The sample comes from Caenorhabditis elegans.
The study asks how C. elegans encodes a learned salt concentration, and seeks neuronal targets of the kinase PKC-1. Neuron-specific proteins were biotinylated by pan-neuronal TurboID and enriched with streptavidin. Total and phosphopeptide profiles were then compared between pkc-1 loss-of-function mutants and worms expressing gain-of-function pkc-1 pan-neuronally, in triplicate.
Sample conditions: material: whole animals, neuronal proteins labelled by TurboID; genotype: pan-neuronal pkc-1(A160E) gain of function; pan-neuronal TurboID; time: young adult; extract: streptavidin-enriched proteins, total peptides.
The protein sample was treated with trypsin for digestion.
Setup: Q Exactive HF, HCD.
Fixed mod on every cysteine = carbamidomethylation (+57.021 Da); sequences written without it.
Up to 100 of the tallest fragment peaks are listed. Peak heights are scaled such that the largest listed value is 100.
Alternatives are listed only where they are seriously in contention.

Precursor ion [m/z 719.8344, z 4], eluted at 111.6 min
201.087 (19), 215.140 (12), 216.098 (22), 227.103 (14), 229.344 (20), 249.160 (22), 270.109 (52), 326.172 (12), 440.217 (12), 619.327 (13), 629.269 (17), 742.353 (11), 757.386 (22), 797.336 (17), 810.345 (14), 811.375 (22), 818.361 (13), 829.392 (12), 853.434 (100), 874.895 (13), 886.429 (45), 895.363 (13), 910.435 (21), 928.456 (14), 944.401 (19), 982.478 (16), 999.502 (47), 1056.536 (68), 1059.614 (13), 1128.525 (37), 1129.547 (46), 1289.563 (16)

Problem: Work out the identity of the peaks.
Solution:
ion	m/z
y5	619.327
y7	853.434
y8	982.478
y9	1129.547
y10	1289.563
y13++	818.361
y14++	874.895
b5	629.269
b6	742.353
b7	829.392
b8	928.456
b9	999.502
b10	1128.525
b7-H2O	811.375
b8-H2O	910.435
AE internal	201.087
IT internal	215.140
TN internal	216.098
EP internal	227.103

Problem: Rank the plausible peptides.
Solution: AYHEQLSVAEITNMCFEPHNQMVK
Confidence in the match: 99%

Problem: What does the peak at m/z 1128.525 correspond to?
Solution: The ion b10 gives the peak at m/z 1128.525; it corresponds to the first 10 residues (AYHEQLSVAE), charge 1+.

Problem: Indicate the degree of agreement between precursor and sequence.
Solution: -0.2 ppm, based on a calculated m/z of 719.8346.

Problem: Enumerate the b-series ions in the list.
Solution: b5, b6, b7, b8, b9 and b10.

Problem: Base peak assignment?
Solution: The ion observed at m/z 853.434 is y7. It represents the last 7 residues (PHNQMVK), charge 1+.